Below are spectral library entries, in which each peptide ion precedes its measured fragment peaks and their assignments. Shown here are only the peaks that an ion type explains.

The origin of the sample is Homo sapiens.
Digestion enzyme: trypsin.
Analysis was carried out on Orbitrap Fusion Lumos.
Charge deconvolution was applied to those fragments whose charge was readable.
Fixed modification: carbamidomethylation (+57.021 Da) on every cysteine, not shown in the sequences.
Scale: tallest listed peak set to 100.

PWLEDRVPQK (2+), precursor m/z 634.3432
-----
* 129.102=2 = y1-H2O+
* 147.113=2 = y1+
* 256.144=7 = a2+
* 284.139=10 = b2+
* 372.225=4 = y3+
* 561.289=2 = b9++
* 742.422=2 = y6+
* 797.394=2 = b6+
* 868.469=2 = a7+
* 871.462=9 = y7+
* 896.464=8 = b7+
* 984.546=21 = y8+
* 1121.575=4 = b9+
* 1170.628=9 = y9+
* 1267.680=100 = prec+
-----
Confidence in the match: 0.99